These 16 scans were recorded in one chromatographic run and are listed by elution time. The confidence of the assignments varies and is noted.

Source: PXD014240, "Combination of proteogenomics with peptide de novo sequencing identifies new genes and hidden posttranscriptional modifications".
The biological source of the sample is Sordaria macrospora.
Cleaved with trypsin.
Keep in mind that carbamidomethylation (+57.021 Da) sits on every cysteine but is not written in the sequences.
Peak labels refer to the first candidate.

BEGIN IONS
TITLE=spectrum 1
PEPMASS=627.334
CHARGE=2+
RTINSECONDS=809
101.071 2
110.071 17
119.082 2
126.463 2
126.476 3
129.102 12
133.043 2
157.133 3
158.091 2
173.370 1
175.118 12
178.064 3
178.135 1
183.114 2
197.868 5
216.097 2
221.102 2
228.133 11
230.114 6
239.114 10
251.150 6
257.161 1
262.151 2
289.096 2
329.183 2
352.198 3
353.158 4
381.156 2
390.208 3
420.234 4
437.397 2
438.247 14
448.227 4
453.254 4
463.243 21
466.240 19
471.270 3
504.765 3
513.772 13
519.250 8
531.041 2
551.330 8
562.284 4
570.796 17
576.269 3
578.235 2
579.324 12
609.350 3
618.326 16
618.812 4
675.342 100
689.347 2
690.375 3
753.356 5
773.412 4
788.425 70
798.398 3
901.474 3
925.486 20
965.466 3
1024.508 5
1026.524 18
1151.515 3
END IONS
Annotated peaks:
y_1 +R 175.118
y_2 +S 262.151
y_3 +Q 390.208
y_4 +E 519.250
y_5 +V 618.326
y_6 +G 675.342
y_7 +L 788.425
y_8 +H 925.486
y_8(2+) 463.243
y_9 +T 1026.524
y_9(2+) 513.772
y_10(2+) +N 570.796
b_2 +IN 228.133
b_3 +T 329.183
b_4 +H 466.240
b_5 +L 579.324
y_1-NH3 158.091
y_9-H2O(2+) 504.765
y_10-NH3(2+) 562.284
b_4-H2O 448.227
a_4 438.247
a_5 551.330
precursor-NH3(2+) 618.812
int(NT) 216.097
int(TH-H2O) 221.102
int(TH) 239.114
int(HL) 251.150
int(THL) 352.198
int(NTH) 353.158
immonium Q 101.071
immonium H 110.071
Putative peptide: INTHLGVEQSR, confident, 99%

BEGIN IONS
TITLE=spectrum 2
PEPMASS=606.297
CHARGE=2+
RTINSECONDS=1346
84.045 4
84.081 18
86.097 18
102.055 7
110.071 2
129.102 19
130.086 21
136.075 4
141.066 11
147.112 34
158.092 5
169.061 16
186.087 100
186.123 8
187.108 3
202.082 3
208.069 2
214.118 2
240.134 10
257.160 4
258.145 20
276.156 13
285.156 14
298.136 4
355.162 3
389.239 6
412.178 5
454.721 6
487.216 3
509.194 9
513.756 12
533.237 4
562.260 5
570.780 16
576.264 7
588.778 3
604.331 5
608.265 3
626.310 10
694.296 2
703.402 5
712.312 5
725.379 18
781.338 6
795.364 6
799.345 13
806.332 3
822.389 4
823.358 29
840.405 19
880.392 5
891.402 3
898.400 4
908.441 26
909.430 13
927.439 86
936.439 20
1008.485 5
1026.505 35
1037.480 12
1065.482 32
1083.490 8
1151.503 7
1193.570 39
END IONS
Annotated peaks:
y_1 +K 147.112
y_2 +E 276.156
y_3 +I 389.239
y_5 +SQ 604.331
y_6 +V 703.402
y_7 +D[Cation:Na] 840.405
y_8 +S 927.439
y_9 +V 1026.505
y_9(2+) 513.756
y_10(2+) +N 570.780
b_2 +AN 186.087
b_3 +V 285.156
b_5 +SD[Cation:Na] 509.194
b_6 +V 608.265
b_8 +SQ 823.358
b_9 +I 936.439
b_10 +E 1065.482
y_1-H2O 129.102
y_1-NH3 130.086
y_2-H2O 258.145
y_7-H2O 822.389
y_8-H2O 909.430
y_10-NH3(2+) 562.260
b_2-NH3 169.061
b_4-NH3 355.162
b_8-NH3 806.332
a_2 158.092
a_3 257.160
a_8 795.364
a_9 908.441
a_10 1037.480
int(NV-CO) 186.123
int(VS) 187.108
int(NV) 214.118
immonium E-H2O 84.045
immonium K-NH3 84.081
immonium L/I 86.097
immonium E 102.055
Putative peptide: ANVSDVSQIEK with a sodium ion in place of a proton (+21.982 Da); the site is not settled, fairly confident, 90%

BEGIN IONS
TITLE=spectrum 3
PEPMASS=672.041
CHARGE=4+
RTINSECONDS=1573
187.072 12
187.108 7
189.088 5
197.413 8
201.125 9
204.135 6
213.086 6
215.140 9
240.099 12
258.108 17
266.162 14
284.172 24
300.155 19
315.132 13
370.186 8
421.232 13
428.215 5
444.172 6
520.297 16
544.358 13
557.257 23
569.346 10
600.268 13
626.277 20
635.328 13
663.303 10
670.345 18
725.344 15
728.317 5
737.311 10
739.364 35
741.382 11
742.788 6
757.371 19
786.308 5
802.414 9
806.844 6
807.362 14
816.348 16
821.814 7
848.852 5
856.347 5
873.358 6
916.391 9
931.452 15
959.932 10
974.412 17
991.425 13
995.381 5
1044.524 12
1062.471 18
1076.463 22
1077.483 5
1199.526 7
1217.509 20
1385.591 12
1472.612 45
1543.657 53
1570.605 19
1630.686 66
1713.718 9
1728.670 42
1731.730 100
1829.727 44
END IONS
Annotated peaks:
y_2 +HK 284.172
y_3 +H 421.232
y_4 +V 520.297
y_5 +D 635.328
y_14 1570.605
y_16 +SA 1728.670
y_17 +T 1829.727
b_3 +LGE 300.155
b_4 +Q 428.215
b_5 +E 557.257
b_6 +L 670.345
b_7 +S 757.371
b_10 +VTS 1044.524
y_2-H2O 266.162
y_9-H3PO4 991.425
y_10-H3PO4 1062.471
y_11-H3PO4 1199.526
y_11-H3PO4(2+) 600.268
y_13-H3PO4 1385.591
y_14-H3PO4 1472.612
y_15-H3PO4 1543.657
y_16-H3PO4 1630.686
y_17-H3PO4 1731.730
b_7-H2O 739.364
int(GE) 187.072
int(SV) 187.108
int(TS) 189.088
int(LS) 201.125
int(EQ-H2O) 240.099
int(EQ) 258.108
int(GEQ) 315.132
int(GEQE) 444.172
Putative peptide: LGEQELSVTSASGEHADS[Phospho]GDDVHHK, fairly confident, 85%

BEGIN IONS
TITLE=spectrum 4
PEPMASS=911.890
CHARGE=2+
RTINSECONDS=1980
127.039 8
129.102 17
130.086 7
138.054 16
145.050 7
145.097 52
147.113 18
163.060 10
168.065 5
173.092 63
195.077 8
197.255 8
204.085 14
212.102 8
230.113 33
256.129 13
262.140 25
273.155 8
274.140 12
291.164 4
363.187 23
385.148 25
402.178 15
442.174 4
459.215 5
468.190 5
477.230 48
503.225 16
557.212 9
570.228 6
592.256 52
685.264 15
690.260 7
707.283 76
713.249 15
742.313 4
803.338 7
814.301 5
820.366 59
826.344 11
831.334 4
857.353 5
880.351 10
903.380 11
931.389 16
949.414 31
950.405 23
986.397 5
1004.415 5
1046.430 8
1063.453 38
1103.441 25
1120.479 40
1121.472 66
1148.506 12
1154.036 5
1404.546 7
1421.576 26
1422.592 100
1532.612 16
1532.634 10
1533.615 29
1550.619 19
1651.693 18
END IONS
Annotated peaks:
y_1 +K 147.113
y_2 +D 262.140
y_3 +T 363.187
y_4 +N 477.230
y_5 +D 592.256
y_6 +D 707.283
y_7 +L 820.366
y_8 +E 949.414
y_9 +N 1063.453
y_10 +G 1120.479
y_13 +N[Ammonia-loss]GF 1421.576
b_2 +TA 173.092
b_3 +T 274.140
y_1-H2O 129.102
y_1-NH3 130.086
y_4-H2O 459.215
y_6-NH3 690.260
y_7-NH3 803.338
y_9-NH3 1046.430
y_10-NH3 1103.441
y_13-NH3 1404.546
y_14-NH3 1532.612
b_3-H2O 256.129
b_8-H2O 742.313
a_2 145.097
precursor-NH3(2+) 903.380
int(TQ-H2O) 212.102
int(TQ) 230.113
y_14-NH3 isotope 1533.615
Putative peptide: TATQN[Ammonia-loss]GFGNELDDNTDK, leaning, 70%

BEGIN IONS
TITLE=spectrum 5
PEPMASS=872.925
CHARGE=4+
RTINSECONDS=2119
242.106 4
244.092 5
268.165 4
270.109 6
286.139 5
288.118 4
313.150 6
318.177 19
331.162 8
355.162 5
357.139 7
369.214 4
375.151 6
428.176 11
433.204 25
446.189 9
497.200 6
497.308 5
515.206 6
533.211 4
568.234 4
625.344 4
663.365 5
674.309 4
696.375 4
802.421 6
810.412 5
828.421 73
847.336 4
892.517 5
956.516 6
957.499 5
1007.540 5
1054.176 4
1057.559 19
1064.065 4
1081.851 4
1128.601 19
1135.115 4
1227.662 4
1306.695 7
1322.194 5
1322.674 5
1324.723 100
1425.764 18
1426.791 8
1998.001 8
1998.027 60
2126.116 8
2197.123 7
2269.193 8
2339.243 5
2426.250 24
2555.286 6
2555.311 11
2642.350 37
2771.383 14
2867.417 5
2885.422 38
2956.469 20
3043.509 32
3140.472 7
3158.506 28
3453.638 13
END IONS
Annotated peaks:
y_3 +GNK 318.177
y_4 +N[Deamidated] 433.204
y_8 828.421
y_9 +K 956.516
y_10 +T 1057.559
y_11 +A 1128.601
y_12 +V 1227.662
y_13 +P 1324.723
y_14 +T 1425.764
y_19 1998.027
y_20 +K 2126.116
y_23 +AAA 2339.243
y_24 +S 2426.250
y_25 +E 2555.311
y_26 +S 2642.350
y_27 +E 2771.383
y_28 +N 2885.422
y_29 +A 2956.469
y_30 +S 3043.509
y_31 +D 3158.506
b_4 331.162
b_5 +D 446.189
b_6 +S 533.211
b_9 +ANE 847.336
y_13-H2O 1306.695
y_28-H2O 2867.417
y_31-H2O 3140.472
b_4-H2O 313.150
b_5-H2O 428.176
b_6-H2O 515.206
int(NE) 244.092
int(PVA) 268.165
int(ATD-H2O) 270.109
int(AVN[Deamidated]) 286.139
int(ATD) 288.118
int(PQE) 355.162
int(TPVA) 369.214
int(SATD) 375.151
int(PVATK) 497.308
Putative peptide: ASATDSANESESAAAKPQEAFTPVATKPQAVN[Deamidated]GNK, confident, 98%

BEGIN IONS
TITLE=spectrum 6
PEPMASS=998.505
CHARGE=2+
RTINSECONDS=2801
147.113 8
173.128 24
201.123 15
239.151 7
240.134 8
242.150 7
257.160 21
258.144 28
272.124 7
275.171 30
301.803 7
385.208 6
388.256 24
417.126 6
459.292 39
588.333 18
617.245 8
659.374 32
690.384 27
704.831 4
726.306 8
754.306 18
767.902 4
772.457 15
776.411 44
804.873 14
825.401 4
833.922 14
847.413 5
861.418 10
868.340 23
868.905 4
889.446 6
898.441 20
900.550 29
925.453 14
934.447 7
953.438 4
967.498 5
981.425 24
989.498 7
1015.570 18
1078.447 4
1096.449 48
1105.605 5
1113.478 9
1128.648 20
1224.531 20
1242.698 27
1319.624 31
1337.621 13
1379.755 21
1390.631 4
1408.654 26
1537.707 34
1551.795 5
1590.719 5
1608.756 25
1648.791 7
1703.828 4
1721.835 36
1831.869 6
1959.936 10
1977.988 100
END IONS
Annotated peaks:
y_1 +K 147.113
y_2 +Q 275.171
y_3 +L 388.256
y_4 +A 459.292
y_5 +E 588.333
y_6 +A 659.374
y_7 +I 772.457
y_8 +K 900.550
y_9 +D 1015.570
y_10 +L 1128.648
y_11 +N 1242.698
y_12 +H 1379.755
y_12(2+) 690.384
y_14 +GD 1551.795
y_14(2+) 776.411
y_15(2+) +D 833.922
y_16(2+) +E 898.441
b_2 +TV 201.123
b_6 617.245
b_7 +H 754.306
b_8 +N 868.340
b_9 +L 981.425
b_10 +D 1096.449
b_11 +K 1224.531
b_12 +I 1337.621
b_13 +A 1408.654
b_13(2+) 704.831
b_14 +E 1537.707
b_15 +A 1608.756
b_15(2+) 804.873
b_16 +L 1721.835
b_16(2+) 861.418
b_17(2+) +Q 925.453
y_2-H2O 257.160
y_2-NH3 258.144
y_14-NH3(2+) 767.902
y_15-NH3(2+) 825.401
y_16-H2O(2+) 889.446
b_10-H2O 1078.447
b_12-H2O 1319.624
b_15-H2O 1590.719
b_16-H2O 1703.828
b_17-H2O 1831.869
a_2 173.128
a_7 726.306
precursor-H2O(2+) 989.498
int(LQ) 242.150
int(AEA) 272.124
int(IAEA) 385.208
int(EDGD) 417.126
Putative peptide: TVEDGDHNLDKIAEALQK, confident, 99%

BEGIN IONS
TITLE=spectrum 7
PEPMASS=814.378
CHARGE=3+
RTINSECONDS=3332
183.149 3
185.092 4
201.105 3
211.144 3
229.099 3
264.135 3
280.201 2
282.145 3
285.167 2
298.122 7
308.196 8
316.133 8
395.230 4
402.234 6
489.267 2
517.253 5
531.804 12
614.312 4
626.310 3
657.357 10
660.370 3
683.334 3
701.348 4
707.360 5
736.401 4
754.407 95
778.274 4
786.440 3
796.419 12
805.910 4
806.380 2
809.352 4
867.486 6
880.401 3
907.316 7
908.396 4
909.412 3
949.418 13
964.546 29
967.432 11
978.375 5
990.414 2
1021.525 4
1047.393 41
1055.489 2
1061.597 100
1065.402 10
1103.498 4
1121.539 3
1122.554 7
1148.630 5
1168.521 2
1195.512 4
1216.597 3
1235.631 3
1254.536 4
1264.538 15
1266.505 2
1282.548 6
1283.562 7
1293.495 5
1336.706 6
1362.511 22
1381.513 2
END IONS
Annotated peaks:
y_4 402.234
y_5 +S 489.267
y_7 +PA 657.357
y_8 +P 754.407
y_9 +L 867.486
y_10 +P 964.546
y_11 +P 1061.597
y_12 +S 1148.630
b_2 +RQ 285.167
b_7 978.375
b_8 +S 1065.402
b_10 +PM 1293.495
y_8-H2O 736.401
b_4-H3PO4 517.253
b_6-H3PO4 809.352
b_7-H3PO4 880.401
b_8-H3PO4 967.432
b_8-H2O 1047.393
b_10-H3PO4 1195.512
b_11-H3PO4 1282.548
b_11-H2O 1362.511
int(PL-CO) 183.149
int(SP) 185.092
int(PM-CO) 201.105
int(PL) 211.144
int(PM) 229.099
int(SPP-H2O) 264.135
int(SPP) 282.145
int(SPM-H2O) 298.122
int(PPL) 308.196
int(SPM) 316.133
int(SPPL) 395.230
b_11-H3PO4 isotope 1283.562
Putative peptide: RQS[Phospho]YYEASPMSPPLPPASPSAK, confident, 98%

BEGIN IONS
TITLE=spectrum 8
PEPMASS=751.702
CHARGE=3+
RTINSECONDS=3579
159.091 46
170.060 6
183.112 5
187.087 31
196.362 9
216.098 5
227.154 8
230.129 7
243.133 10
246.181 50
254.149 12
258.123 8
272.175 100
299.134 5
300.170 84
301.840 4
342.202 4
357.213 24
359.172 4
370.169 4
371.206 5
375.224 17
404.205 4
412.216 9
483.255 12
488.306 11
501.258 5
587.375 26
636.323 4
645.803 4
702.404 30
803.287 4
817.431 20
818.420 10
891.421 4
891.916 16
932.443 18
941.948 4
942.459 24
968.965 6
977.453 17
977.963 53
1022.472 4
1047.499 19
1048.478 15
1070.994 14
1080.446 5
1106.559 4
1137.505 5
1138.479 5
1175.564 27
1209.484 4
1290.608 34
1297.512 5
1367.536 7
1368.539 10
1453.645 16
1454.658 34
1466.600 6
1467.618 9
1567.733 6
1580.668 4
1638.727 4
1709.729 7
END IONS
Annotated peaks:
y_2 +VK 246.181
y_3 +E 375.224
y_4 +L 488.306
y_5 +V 587.375
y_6 +D 702.404
y_7 +N[Deamidated] 817.431
y_8 +D 932.443
y_9 +D 1047.499
y_10 +K 1175.564
y_11 +D 1290.608
y_11(2+) 645.803
y_12 +Y 1453.645
y_16(2+) 891.421
y_17(2+) +T 941.948
y_18(2+) +A 977.453
b_2 +IW 300.170
b_3 +A 371.206
y_3-H2O 357.213
y_18-NH3(2+) 968.965
a_2 272.175
int(TGG) 216.098
int(WA-CO) 230.129
int(LE) 243.133
int(WA) 258.123
int(VLE) 342.202
int(WAT) 359.172
immonium W 159.091
Putative peptide: IWATGGTLYDKDDN[Deamidated]DVLEVK, confident, 98%

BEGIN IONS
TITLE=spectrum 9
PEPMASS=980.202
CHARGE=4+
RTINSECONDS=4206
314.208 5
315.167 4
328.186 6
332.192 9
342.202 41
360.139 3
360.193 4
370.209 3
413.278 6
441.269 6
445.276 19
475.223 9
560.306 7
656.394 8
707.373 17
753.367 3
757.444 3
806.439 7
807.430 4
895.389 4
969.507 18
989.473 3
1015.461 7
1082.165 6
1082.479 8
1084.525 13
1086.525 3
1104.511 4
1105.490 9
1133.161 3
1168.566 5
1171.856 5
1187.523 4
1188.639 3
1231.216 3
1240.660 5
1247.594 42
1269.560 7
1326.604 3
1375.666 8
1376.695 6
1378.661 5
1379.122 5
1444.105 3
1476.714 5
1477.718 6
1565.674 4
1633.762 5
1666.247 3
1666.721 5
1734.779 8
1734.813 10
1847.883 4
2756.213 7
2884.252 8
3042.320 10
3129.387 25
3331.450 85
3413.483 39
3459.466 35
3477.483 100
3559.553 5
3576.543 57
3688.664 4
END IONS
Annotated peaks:
y_3 +NAK 332.192
y_4 +L 445.276
y_5 +D 560.306
y_6 +F 707.373
y_7 +V 806.439
y_8 +Y 969.507
y_9 +D 1084.525
y_10 +Y 1247.594
y_11 +K 1375.666
y_13 +EE 1633.762
y_14 +T 1734.813
y_15 +I 1847.883
y_23 2884.252
y_25 +GT 3042.320
y_26 +S 3129.387
y_29 +M[Oxidation]SN 3477.483
y_30 +V 3576.543
b_3 +IDI 342.202
b_4 +V 441.269
y_3-NH3 315.167
y_29-CH4SO 3413.483
y_29-H2O 3459.466
y_30-NH3 3559.553
a_3 314.208
int(DIV) 328.186
int(TEE) 360.139
int(IVM[Oxidation]) 360.193
int(DIVM[Oxidation]) 475.223
Putative peptide: IDIVM[Oxidation]SNSGTESW[Dioxidation]DKTEEITEEKYDYVFDLNAK, leaning, 75%

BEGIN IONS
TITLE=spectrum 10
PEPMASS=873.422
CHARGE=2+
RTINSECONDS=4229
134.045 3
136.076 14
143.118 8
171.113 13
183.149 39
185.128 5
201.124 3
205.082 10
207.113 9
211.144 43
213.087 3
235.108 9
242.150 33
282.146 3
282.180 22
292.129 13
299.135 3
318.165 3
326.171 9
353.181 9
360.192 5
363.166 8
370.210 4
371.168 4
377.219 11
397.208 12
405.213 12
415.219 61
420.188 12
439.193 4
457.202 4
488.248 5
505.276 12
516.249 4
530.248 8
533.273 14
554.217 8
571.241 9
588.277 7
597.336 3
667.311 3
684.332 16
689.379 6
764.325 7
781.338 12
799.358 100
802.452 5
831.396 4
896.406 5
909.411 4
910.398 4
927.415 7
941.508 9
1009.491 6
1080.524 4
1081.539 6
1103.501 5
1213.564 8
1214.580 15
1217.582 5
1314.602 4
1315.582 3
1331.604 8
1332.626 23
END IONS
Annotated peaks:
y_1 +D 134.045
y_2 +A 205.082
y_3 +L 318.165
y_4 +P 415.219
y_5 +D 530.248
y_13 1213.564
b_2 +GI 171.113
b_3 +A 242.150
b_4 +Y 405.213
b_5 +Q 533.273
b_9 831.396
b_12 +SAN 1103.501
b_14 +LD 1331.604
y_4-H2O 397.208
b_5-NH3 516.249
b_14-NH3 1314.602
a_2 143.118
a_4 377.219
a_5 505.276
int(PLA) 282.180
int(PGGS) 299.135
int(LDP) 326.171
int(AYQ) 363.166
int(PGGSSA) 457.202
immonium Y 136.076
Putative peptide: GIAYQPGGSSANLDPLAD, confident, 99%

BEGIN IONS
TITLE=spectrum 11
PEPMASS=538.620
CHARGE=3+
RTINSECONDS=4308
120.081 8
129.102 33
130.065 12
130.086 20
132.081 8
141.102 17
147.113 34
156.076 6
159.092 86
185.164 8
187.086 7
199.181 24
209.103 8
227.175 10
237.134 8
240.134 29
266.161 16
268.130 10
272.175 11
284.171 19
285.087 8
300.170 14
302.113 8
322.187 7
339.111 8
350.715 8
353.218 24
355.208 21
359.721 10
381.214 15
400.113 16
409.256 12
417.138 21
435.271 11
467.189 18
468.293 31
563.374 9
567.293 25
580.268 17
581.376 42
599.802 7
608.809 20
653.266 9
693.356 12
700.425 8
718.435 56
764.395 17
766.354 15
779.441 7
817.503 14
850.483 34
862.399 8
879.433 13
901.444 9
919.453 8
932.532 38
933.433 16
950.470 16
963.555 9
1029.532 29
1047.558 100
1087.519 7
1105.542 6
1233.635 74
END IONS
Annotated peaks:
y_1 +K 147.113
y_2 +H 284.171
y_3 +A 355.208
y_4 +L 468.293
y_5 +L 581.376
y_6 +H 718.435
y_6(2+) 359.721
y_7 +V 817.503
y_7(2+) 409.256
y_8 +D 932.532
y_9 +D 1047.558
y_10 +W 1233.635
b_3 +[Glu->pyro-Glu]-EGV 268.130
b_4 +L 381.214
b_5 +W 567.293
y_1-H2O 129.102
y_1-NH3 130.086
y_2-H2O 266.161
y_10-NH3(2+) 608.809
a_3 240.134
a_4 353.218
int(LL-CO) 199.181
int(AH) 209.103
int(LL) 227.175
int(VH) 237.134
int(LW-CO) 272.175
int(LW) 300.170
int(WD) 302.113
int(LAH) 322.187
int(WDD) 417.138
int(HLLA) 435.271
int(DDVH) 467.189
immonium W 159.092
Putative peptide: [Glu->pyro-Glu]-EGVLWDDVHLLAHK, leaning, 75%

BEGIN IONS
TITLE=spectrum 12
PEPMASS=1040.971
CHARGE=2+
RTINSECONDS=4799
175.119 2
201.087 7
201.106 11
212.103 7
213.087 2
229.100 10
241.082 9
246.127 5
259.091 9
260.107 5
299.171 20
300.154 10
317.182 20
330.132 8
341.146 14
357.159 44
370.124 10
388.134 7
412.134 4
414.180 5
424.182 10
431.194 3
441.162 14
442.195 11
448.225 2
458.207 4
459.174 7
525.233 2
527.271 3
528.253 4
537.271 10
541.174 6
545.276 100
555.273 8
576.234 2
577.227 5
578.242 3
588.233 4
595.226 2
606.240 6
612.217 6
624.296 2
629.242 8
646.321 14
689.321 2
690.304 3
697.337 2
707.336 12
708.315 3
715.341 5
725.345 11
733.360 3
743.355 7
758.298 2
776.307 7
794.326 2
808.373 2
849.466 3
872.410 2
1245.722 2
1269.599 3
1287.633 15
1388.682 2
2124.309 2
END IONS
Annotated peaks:
y_3 +QGL 317.182
y_4 +M 448.225
y_5 +P 545.276
y_6 +T 646.321
y_7 +S 733.360
y_12 1287.633
y_13 +T 1388.682
b_2 +EE 259.091
b_3 +E 388.134
b_4 +A 459.174
b_5 +F 606.240
b_7 +ST 794.326
y_3-H2O 299.171
y_3-NH3 300.154
y_4-NH3 431.194
y_5-NH3 528.253
y_7-H2O 715.341
y_12-H2O 1269.599
b_2-H2O 241.082
b_3-H2O 370.124
b_4-H2O 441.162
b_5-H2O 588.233
b_7-H2O 776.307
int(EA) 201.087
int(PM-CO) 201.106
int(PN) 212.103
int(PM) 229.100
int(MQ) 260.107
int(EEA) 330.132
int(PNE) 341.146
int(PMQ) 357.159
int(PMQG) 414.180
int(TPNE) 442.195
int(TPMQ) 458.207
Putative peptide: EEEAFSTPNETISTPMQGL, confident, 99%

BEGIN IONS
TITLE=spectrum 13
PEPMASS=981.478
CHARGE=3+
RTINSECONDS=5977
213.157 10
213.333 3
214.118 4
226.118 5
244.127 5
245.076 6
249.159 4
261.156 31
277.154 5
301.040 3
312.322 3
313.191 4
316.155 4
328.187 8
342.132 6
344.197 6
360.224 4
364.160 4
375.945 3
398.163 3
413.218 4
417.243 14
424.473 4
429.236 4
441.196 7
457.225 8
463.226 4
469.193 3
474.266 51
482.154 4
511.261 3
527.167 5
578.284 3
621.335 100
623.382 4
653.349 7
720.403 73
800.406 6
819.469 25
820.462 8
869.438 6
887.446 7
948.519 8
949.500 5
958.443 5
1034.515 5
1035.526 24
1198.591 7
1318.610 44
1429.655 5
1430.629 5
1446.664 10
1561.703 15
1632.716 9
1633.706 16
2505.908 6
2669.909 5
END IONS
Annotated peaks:
y_2 +NK 261.156
y_3 +V 360.224
y_4 +G 417.243
y_5 +G 474.266
y_6 +F 621.335
y_7 +V 720.403
y_8 +V 819.469
y_9 +E 948.519
y_13 1318.610
y_14 +Q 1446.664
y_15 +D 1561.703
b_2 +LV 213.157
b_3 +D 328.187
b_4 +E 457.225
b_6 +PV 653.349
b_7 +F 800.406
b_8 +S 887.446
b_9 +F 1034.515
y_2-NH3 244.127
y_14-NH3 1429.655
b_8-H2O 869.438
a_4 429.236
int(VN) 214.118
int(DE) 245.076
int(YL-CO) 249.159
int(YL) 277.154
int(PVF) 344.197
int(VDEP) 441.196
Putative peptide: LVDEPVFSFYLADQD[Dehydrated]GESEVVFGGVNK, leaning, 80%; or LVDEPVFSFYLADQDGE[Dehydrated]SEVVFGGVNK, doubtful, 5%
The doubt is over which residue is modified.

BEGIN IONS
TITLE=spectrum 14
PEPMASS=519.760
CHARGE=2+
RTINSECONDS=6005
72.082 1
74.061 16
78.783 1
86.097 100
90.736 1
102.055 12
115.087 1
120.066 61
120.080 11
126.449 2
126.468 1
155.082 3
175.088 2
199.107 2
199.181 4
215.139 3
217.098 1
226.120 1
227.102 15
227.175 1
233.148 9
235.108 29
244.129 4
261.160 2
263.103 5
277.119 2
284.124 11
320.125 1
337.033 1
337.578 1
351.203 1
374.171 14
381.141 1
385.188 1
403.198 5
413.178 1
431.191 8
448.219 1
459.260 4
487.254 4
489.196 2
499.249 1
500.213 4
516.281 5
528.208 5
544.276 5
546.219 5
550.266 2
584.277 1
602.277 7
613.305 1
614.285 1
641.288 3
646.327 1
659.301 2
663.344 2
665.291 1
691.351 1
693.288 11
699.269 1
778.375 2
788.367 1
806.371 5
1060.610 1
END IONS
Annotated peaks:
y_1 +T 120.066
y_2 +I 233.148
b_2 +DF 263.103
b_3 +G 320.125
b_5 +PE 546.219
b_6 +F 693.288
b_7 +L 806.371
y_1-H2O 102.055
y_2-H2O 215.139
b_5-H2O 528.208
b_7-H2O 788.367
a_2 235.108
a_6 665.291
a_7 778.375
int(GP) 155.082
int(PE-CO) 199.107
int(LI-CO) 199.181
int(PE) 227.102
int(LI) 227.175
int(FL) 261.160
int(EF) 277.119
int(GPE) 284.124
int(PEF) 374.171
int(FGPE) 431.191
int(PEFL) 487.254
immonium T 74.061
immonium L/I 86.097
immonium F 120.080
Putative peptide: DFGPEFLIT, confident, 99%

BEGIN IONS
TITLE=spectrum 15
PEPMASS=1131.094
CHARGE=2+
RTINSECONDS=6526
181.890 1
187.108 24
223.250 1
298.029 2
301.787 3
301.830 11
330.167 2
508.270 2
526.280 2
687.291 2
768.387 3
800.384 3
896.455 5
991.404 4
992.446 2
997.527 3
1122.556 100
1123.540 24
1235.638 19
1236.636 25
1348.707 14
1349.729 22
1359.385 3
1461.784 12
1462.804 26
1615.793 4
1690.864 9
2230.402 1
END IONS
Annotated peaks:
y_8 896.455
y_10 +PE 1122.556
y_11 +L 1235.638
y_12 +L 1348.707
y_13 +L 1461.784
b_7 687.291
b_8 +I 800.384
y_11 isotope 1236.636
Putative peptide: AASN[Deamidated]NIDILLLPEAYLGGYPR, tentative, 45%; or AASNN[Deamidated]IDILLLPEAYLGGYPR, tentative, 40%
The doubt is over which residue is modified.

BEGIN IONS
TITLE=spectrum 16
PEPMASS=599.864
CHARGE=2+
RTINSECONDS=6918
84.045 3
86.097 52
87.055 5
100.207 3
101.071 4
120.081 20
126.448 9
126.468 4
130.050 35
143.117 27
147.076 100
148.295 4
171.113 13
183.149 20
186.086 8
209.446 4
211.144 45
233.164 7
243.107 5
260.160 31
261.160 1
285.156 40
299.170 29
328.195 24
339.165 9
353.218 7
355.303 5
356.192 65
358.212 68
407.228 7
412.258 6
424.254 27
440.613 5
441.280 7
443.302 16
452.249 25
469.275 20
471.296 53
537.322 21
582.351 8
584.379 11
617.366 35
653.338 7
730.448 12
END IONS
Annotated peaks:
y_1 +Q 147.076
y_2 +L 260.160
y_3 +F 407.228
y_5 +PI 617.366
y_6 +L 730.448
b_2 +GI 171.113
b_3 +N 285.156
b_4 +A 356.192
b_5 +I 469.275
y_1-NH3 130.050
b_4-NH3 339.165
b_5-NH3 452.249
a_2 143.117
a_4 328.195
a_5 441.280
int(LP-CO) 183.149
int(NA) 186.086
int(LP) 211.144
int(IF-CO) 233.164
int(IF) 261.160
int(INA) 299.170
int(PIF) 358.212
int(INAI) 412.258
int(LPIF) 471.296
immonium Q-NH3 84.045
immonium L/I 86.097
immonium N 87.055
immonium Q 101.071
immonium F 120.081
Putative peptide: GINAILPIFLQ, confident, 99%